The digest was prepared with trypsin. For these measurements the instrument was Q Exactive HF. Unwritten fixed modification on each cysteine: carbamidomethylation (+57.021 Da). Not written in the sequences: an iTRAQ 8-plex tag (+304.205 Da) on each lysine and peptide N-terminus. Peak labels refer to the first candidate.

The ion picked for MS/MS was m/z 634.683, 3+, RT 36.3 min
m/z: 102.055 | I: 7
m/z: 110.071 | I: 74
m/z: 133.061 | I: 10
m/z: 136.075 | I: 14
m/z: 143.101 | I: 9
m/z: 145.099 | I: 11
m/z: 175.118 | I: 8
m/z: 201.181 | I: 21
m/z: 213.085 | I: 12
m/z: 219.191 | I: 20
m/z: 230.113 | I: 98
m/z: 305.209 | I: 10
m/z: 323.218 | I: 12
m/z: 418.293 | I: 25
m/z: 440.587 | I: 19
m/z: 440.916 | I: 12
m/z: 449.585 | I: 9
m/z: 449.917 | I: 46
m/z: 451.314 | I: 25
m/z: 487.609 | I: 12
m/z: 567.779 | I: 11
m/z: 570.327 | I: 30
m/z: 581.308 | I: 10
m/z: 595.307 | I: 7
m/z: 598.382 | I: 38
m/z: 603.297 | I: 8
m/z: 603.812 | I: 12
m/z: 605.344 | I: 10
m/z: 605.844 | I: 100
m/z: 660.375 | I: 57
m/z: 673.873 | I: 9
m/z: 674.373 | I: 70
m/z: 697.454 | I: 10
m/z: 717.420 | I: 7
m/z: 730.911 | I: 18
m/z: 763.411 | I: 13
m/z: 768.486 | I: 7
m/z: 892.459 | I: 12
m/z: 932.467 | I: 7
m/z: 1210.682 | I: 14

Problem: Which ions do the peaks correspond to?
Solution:
m/z 451.314: y1
m/z 598.382: y2
m/z 697.454: y3
m/z 768.486: y4
m/z 570.327: y7(2+)
m/z 418.293: b1
m/z 763.411: b4
m/z 892.459: b5
m/z 102.055: imm E
m/z 305.209: intact tag

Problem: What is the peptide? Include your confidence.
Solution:
1. LSEEENQAVFK | secure, 99%

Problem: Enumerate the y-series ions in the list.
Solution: y1, y2, y3, y4 and y7.

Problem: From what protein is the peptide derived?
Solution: Uncharacterized protein (C7M84_009523, A0A423T709), residues 59 to 69.